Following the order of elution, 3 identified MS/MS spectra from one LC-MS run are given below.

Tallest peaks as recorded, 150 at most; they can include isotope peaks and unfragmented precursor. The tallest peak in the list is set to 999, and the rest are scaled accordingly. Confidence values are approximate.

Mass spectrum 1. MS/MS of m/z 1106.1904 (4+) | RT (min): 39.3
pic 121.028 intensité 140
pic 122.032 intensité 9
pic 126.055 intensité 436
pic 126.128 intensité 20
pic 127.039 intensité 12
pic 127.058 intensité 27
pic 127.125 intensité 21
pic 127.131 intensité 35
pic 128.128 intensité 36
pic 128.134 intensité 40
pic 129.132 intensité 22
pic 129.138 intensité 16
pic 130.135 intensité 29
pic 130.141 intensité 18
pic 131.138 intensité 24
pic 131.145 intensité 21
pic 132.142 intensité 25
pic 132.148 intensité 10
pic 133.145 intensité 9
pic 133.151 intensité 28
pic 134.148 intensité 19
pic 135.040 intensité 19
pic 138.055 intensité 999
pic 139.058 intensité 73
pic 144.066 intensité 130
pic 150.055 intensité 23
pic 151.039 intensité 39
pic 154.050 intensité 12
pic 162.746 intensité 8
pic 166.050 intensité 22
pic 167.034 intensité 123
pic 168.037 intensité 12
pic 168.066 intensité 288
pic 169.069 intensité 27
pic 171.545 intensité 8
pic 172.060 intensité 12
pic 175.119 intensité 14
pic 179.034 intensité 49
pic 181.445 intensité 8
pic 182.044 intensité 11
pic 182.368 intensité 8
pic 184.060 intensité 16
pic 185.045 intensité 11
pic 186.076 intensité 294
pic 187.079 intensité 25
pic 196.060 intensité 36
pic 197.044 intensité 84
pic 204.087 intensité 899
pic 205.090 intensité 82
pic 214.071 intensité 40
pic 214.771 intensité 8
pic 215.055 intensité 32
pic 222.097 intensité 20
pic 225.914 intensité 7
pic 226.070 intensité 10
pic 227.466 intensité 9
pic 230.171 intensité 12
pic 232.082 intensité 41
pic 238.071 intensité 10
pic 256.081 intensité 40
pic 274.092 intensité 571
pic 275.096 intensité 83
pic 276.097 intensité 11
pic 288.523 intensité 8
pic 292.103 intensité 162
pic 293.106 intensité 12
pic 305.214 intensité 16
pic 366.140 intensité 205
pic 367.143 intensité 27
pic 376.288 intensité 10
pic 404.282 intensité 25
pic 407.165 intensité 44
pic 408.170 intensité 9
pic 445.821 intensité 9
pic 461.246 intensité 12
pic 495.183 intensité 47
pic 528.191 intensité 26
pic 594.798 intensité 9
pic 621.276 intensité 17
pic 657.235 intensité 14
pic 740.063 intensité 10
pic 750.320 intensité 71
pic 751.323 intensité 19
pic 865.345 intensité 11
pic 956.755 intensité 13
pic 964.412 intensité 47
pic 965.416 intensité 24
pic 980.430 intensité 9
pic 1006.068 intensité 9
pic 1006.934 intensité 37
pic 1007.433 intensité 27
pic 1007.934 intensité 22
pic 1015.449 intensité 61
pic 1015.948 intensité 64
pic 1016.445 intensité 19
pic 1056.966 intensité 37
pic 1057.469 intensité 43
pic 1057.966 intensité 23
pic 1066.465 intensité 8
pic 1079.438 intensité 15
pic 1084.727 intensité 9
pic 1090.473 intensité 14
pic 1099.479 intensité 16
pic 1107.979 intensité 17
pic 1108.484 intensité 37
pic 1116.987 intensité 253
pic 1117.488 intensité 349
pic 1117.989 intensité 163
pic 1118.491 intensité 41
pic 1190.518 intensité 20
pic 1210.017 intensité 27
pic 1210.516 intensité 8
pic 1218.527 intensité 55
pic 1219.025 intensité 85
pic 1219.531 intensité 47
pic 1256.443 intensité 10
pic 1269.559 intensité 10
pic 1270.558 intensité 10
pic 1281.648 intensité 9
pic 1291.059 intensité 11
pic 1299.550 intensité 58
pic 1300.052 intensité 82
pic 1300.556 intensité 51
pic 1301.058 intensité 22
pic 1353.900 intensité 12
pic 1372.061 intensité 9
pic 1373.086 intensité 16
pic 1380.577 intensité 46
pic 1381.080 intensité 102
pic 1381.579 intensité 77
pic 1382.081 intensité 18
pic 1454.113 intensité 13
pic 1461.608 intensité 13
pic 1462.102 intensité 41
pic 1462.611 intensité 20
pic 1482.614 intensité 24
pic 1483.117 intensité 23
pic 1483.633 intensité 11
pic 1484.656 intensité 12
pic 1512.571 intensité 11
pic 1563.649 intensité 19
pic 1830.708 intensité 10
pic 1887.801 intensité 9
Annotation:
HexNAc fragment oxonium: 138.06
HexNAc oxonium: 204.09
NeuAc-H2O oxonium: 274.09
Y1(2+) 13C: 1117.49
HexNAc-H2O oxonium: 186.08
HexNAc-2H2O oxonium: 168.07
Y1(2+): 1116.99
HexHexNAc oxonium: 366.14
Y1(2+) 13C2: 1117.99
NeuAc oxonium: 292.10
HexNAc fragment oxonium: 144.07
Y4(2+) 13C: 1381.08
Y2(2+) 13C: 1219.03
NeuAc-H2O oxonium 13C: 275.10
HexNAc oxonium 13C: 205.09
Y3(2+) 13C: 1300.05
Y4(2+) 13C2: 1381.58
HexNAc fragment oxonium 13C: 139.06
y7: 750.32
Y0(2+) 13C: 1015.95
Y0(2+): 1015.45
Y3(2+): 1299.55
Y2(2+): 1218.53
Y3(2+) 13C2: 1300.56
Y2(2+) 13C2: 1219.53
y9: 964.41
Y4(2+): 1380.58
Y5(2+) 13C: 1462.10
Y1(2+) 13C3: 1118.49
reporter: 128.13
reporter: 128.13
reporter: 127.13
reporter: 130.14
reporter: 133.15
HexNAc-2H2O oxonium 13C: 169.07
HexHexNAc oxonium 13C: 367.14
Hex2HexNAc oxonium: 528.19
HexNAc-H2O oxonium 13C: 187.08
reporter: 132.14
b1: 404.28
reporter: 131.14
y9 13C: 965.42
reporter: 129.13
Y3(2+) 13C3: 1301.06
reporter: 127.13
reporter: 131.15
reporter: 126.13
Y5(2+) 13C2: 1462.61
y7 13C: 751.32
reporter: 134.15
Y0(2+) 13C2: 1016.45
Y4(2+) 13C3: 1382.08
reporter: 130.14
y6: 621.28
cleaved tag: 305.21
reporter: 129.14
y10: 1079.44
y1: 175.12
HexHexNAcNeuAc oxonium: 657.24
Y5(2+): 1461.61
NeuAc oxonium 13C: 293.11
y5: 461.25
NeuAc-H2O oxonium 13C2: 276.10
y14: 1512.57
y8: 865.35
a1: 376.29
reporter: 132.15
reporter: 133.15
Peptide matches: {"(tmtpro)-VNGSC(cam)EDVDEC(cam)ATGGR, glycosylated (about 2392 Da of glycan, composition uncertain)": "strong, 90%"}

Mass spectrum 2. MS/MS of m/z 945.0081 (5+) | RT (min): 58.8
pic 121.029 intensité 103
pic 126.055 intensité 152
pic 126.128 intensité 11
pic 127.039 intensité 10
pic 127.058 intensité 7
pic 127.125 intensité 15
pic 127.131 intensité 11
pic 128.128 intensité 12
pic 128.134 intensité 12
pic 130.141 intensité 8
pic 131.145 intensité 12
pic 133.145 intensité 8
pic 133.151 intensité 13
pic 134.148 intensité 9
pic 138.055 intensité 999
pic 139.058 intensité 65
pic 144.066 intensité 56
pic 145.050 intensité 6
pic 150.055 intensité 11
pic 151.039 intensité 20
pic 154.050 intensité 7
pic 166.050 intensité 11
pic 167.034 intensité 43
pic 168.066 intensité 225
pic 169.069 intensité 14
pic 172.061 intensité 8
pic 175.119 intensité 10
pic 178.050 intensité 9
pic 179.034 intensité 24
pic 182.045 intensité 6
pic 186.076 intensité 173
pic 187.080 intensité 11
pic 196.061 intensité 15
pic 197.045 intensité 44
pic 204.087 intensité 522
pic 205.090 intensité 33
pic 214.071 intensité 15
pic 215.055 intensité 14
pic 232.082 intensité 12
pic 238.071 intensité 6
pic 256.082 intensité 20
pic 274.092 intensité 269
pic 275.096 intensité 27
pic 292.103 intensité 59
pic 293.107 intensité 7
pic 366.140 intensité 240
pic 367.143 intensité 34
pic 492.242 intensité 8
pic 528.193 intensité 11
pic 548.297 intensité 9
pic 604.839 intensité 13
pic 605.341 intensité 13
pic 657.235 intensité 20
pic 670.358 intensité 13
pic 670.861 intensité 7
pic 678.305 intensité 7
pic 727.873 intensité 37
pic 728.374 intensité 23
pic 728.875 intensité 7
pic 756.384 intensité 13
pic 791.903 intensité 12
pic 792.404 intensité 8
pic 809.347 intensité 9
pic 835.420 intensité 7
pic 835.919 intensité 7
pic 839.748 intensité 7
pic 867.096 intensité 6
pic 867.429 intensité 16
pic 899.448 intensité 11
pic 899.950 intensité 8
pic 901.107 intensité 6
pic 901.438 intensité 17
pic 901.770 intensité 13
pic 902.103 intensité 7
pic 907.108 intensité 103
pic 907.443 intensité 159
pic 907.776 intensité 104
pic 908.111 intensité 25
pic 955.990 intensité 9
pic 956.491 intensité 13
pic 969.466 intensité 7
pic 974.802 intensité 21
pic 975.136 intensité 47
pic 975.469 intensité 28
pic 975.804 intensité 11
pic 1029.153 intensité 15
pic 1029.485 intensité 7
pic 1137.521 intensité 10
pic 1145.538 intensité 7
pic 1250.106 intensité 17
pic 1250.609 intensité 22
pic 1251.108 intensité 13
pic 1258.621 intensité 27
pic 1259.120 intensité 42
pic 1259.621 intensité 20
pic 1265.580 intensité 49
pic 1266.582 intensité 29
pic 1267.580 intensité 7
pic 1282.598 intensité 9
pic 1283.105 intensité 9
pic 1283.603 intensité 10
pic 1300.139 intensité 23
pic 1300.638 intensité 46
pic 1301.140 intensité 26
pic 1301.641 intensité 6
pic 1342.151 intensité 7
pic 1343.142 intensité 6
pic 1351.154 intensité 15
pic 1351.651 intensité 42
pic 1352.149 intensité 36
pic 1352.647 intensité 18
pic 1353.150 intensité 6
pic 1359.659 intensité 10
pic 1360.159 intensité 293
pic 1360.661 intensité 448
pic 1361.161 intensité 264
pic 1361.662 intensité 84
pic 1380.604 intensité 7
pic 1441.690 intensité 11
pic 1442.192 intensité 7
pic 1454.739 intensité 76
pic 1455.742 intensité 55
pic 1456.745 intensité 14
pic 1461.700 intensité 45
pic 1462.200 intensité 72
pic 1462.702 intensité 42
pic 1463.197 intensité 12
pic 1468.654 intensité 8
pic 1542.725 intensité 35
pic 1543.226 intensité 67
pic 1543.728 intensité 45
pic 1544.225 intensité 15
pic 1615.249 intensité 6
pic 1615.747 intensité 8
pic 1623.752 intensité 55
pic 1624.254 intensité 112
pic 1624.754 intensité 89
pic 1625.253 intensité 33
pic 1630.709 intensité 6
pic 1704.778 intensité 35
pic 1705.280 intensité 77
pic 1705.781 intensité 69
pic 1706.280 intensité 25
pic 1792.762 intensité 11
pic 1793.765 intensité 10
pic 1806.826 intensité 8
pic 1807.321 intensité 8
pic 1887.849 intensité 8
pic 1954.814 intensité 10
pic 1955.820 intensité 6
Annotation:
HexNAc fragment oxonium: 138.06
HexNAc oxonium: 204.09
Y1(2+) 13C: 1360.66
Y1(2+): 1360.16
NeuAc-H2O oxonium: 274.09
Y1(2+) 13C2: 1361.16
HexHexNAc oxonium: 366.14
HexNAc-2H2O oxonium: 168.07
HexNAc-H2O oxonium: 186.08
Y1(3+) 13C: 907.44
Y4(2+) 13C: 1624.25
Y1(3+) 13C2: 907.78
Y1(3+): 907.11
Y4(2+) 13C2: 1624.75
Y1(2+) 13C3: 1361.66
Y5(2+) 13C: 1705.28
b11: 1454.74
Y2(2+) 13C: 1462.20
Y5(2+) 13C2: 1705.78
Y3(2+) 13C: 1543.23
HexNAc fragment oxonium 13C: 139.06
NeuAc oxonium: 292.10
HexNAc fragment oxonium: 144.07
b11 13C: 1455.74
Y4(2+): 1623.75
Y2(3+) 13C: 975.14
Y2(2+): 1461.70
Y3(2+) 13C2: 1543.73
Y2(2+) 13C2: 1462.70
Y0(2+) 13C: 1259.12
b11(2+): 727.87
Y3(2+): 1542.73
Y5(2+): 1704.78
HexHexNAc oxonium 13C: 367.14
Y4(2+) 13C3: 1625.25
HexNAc oxonium 13C: 205.09
Y2(3+) 13C2: 975.47
NeuAc-H2O oxonium 13C: 275.10
Y0(2+): 1258.62
Y1(3+) 13C3: 908.11
Y5(2+) 13C3: 1706.28
b11(2+) 13C: 728.37
Y2(3+): 974.80
Y0(2+) 13C2: 1259.62
HexHexNAcNeuAc oxonium: 657.24
reporter: 127.13
Y3(2+) 13C3: 1544.23
HexNAc-2H2O oxonium 13C: 169.07
b11 13C2: 1456.75
b9(2+): 604.84
b10(2+): 670.36
b9(2+) 13C: 605.34
reporter: 133.15
b12(2+): 756.38
b13(2+): 791.90
reporter: 128.13
reporter: 128.13
reporter: 131.15
Y2(2+) 13C3: 1463.20
reporter: 126.13
Hex2HexNAc oxonium: 528.19
Y2(3+) 13C3: 975.80
b15(2+): 899.45
HexNAc-H2O oxonium 13C: 187.08
reporter: 127.13
reporter: 134.15
b15(2+) 13C: 899.95
reporter: 130.14
b13(2+) 13C: 792.40
reporter: 133.15
NeuAc oxonium 13C: 293.11
b10(2+) 13C: 670.86
b11(2+) 13C2: 728.88
Peptide matches: {"(tmtpro)-YRGTAGNALMDGASQLMGEN(HexNAc4Hex5NeuAc2)R": "strong, 90%"}
Intensity explained: 82%; Bond coverage: 6 of 20

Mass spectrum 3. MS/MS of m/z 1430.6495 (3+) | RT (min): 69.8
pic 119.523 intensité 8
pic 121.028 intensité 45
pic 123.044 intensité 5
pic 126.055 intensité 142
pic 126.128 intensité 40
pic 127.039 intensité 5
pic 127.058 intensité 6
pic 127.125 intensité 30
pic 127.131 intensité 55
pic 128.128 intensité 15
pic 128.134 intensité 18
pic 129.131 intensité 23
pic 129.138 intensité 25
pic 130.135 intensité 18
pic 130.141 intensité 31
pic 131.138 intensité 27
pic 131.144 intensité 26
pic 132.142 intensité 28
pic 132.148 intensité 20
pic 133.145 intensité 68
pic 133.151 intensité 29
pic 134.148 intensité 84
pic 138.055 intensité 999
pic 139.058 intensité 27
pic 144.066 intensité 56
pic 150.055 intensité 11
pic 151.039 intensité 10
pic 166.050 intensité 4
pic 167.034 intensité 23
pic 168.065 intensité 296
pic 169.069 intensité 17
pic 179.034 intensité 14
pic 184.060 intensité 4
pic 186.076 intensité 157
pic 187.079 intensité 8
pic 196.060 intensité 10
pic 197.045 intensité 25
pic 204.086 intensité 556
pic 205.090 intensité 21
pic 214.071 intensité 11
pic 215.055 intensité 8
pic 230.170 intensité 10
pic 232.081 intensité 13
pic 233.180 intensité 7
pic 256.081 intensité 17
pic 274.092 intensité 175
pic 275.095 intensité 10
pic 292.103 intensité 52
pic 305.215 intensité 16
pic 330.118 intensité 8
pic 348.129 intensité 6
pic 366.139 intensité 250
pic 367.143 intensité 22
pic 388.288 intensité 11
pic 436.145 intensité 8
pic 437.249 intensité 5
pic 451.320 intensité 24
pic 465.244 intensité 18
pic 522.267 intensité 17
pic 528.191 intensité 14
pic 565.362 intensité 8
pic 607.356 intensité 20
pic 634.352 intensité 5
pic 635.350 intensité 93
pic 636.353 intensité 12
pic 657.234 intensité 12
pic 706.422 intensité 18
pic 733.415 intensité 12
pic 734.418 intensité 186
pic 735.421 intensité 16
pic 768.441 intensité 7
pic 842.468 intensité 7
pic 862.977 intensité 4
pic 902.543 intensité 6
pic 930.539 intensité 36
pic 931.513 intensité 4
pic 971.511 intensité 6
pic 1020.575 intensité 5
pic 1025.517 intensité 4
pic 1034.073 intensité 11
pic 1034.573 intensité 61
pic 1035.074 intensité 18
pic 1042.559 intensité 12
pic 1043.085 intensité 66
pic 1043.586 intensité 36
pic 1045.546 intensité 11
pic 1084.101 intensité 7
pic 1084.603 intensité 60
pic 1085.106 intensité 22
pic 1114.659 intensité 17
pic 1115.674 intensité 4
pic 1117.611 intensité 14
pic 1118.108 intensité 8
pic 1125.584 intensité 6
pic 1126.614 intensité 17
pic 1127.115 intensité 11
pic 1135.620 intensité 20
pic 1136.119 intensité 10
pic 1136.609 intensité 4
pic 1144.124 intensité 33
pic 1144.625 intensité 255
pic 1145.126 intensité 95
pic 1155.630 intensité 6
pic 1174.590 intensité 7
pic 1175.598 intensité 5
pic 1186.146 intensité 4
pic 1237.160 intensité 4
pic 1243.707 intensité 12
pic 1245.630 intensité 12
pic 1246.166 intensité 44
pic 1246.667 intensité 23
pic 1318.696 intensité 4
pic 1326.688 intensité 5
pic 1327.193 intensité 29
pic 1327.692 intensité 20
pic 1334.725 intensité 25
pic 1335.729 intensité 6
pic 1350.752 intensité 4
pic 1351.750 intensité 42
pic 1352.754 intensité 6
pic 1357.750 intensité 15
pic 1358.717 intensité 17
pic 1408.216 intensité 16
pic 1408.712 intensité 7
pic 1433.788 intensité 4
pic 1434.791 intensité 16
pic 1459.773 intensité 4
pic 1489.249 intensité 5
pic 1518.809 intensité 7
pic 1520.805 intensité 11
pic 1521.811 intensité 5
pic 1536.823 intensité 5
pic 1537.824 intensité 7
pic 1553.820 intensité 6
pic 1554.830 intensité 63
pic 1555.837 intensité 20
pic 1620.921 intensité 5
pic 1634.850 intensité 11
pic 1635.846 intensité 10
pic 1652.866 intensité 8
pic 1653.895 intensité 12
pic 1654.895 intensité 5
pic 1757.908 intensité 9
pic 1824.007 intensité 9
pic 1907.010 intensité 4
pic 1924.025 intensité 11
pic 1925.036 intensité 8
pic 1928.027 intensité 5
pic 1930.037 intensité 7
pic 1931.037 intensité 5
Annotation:
HexNAc fragment oxonium: 138.06
HexNAc oxonium: 204.09
HexNAc-2H2O oxonium: 168.07
Y1(2+): 1144.63
HexHexNAc oxonium: 366.14
b4: 734.42
NeuAc-H2O oxonium: 274.09
HexNAc-H2O oxonium: 186.08
Y1(2+) 13C: 1145.13
b3: 635.35
reporter: 134.15
reporter: 133.15
Y0(2+): 1043.09
HexNAc fragment oxonium: 144.07
reporter: 127.13
NeuAc oxonium: 292.10
Y2(2+): 1246.17
y9: 1351.75
reporter: 126.13
b6: 930.54
Y0(2+) 13C: 1043.59
reporter: 130.14
reporter: 127.13
reporter: 133.15
Y3(2+): 1327.19
reporter: 132.14
HexNAc fragment oxonium 13C: 139.06
reporter: 131.14
reporter: 131.14
reporter: 129.14
y9-NH3: 1334.73
y1: 451.32
Y2(2+) 13C: 1246.67
reporter: 129.13
HexHexNAc oxonium 13C: 367.14
HexNAc oxonium 13C: 205.09
reporter: 132.15
Y3(2+) 13C: 1327.69
a3: 607.36
b1: 465.24
reporter: 128.13
a4: 706.42
reporter: 130.14
b8: 1114.66
b2: 522.27
HexNAc-2H2O oxonium 13C: 169.07
Y4(2+): 1408.22
b4 13C: 735.42
cleaved tag: 305.22
reporter: 128.13
b10: 1357.75
Hex2HexNAc oxonium: 528.19
HexHexNAcNeuAc oxonium: 657.23
b9: 1243.71
b3 13C: 636.35
b11: 1520.81
b12: 1634.85
NeuAc-H2O oxonium 13C: 275.10
b12 13C: 1635.85
HexNAc-H2O oxonium 13C: 187.08
Y4(2+) 13C: 1408.71
y9 13C: 1352.75
a6: 902.54
y9-NH3 13C: 1335.73
b11 13C: 1521.81
Peptide matches: {"(tmtpro)-C(cam)GLVPVLAENYN(HexNAc4Hex5NeuAc2)K(tmtpro)": "strong, 90%"}
Intensity explained: 80%; Bond coverage: 10 of 12

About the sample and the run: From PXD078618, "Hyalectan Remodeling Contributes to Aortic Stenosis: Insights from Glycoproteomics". Taxon: Homo sapiens. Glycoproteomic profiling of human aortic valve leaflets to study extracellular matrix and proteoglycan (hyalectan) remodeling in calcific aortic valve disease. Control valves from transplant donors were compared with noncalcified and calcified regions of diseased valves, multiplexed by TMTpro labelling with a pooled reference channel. Guanidine HCl extracts of valve leaflets; reduction, alkylation, trypsin/LysC digestion, C18 cleanup, TMTpro 16plex labelling, HILIC-Z glycopeptide enrichment into 16 fractions; nanoLC C18 on Orbitrap Ascend with HCD-alt-EThcD. Sample details: material: aortic valve leaflet; extract: guanidine HCl extract, glycopeptide enriched (HILIC-Z); multiplexed groups: control valve, noncalcified and calcified regions of diseased valve, pooled reference. Digest: trypsin. MS2 spectra: HCD, acquired on Orbitrap Ascend.